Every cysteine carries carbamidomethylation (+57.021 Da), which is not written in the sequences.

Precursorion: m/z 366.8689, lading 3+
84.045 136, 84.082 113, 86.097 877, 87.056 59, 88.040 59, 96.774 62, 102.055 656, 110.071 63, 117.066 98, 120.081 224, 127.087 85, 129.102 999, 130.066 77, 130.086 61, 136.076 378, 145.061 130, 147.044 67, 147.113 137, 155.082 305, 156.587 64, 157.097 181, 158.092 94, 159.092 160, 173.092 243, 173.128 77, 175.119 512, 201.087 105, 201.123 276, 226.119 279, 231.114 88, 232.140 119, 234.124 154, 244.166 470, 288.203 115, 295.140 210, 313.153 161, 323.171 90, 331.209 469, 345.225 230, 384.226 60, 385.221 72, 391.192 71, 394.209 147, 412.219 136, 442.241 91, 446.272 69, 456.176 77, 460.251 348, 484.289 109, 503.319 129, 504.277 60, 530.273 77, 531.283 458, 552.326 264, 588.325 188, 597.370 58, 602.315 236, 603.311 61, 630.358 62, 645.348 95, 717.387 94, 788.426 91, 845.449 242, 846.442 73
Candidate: GVPGASVAEGVR
Estimated probability: 0.99
Mods: none
Formula: C46H79N15O16
Precursor mass error: +1.8 ppm
Intensity explained: 42%
Bond coverage: 9 of 11
Neutral mass: 1097.585 Da
Peptide ends: one end was not made by the enzyme
Residues whose order the peaks leave open: G1-V2, G10-V11
Annotation:
| m/z | ion |
|---|---|
| 84.045 | imm. E-H2O |
| 102.055 | imm. E |
| 129.102 | a2+ |
| 157.097 | b2+ |
| 158.092 | y1-NH3+ |
| 175.119 | y1+ |
| 226.119 | internal PGA |
| 313.153 | internal PGAS |
| 331.209 | y3+ |
| 412.219 | internal PGASV |
| 442.241 | y4-H2O+ |
| 460.251 | y4+ |
| 531.283 | y5+ |
| 630.358 | y6+ |
| 717.387 | y7+ |
| 788.426 | y8+ |
| 845.449 | y9+ |

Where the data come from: Recorded for this sample: organism: Synechococcus; treatment: cyanophage infection. For digestion, trypsin was used. The instrument in this experiment was Q Exactive; ions were fragmented by HCD.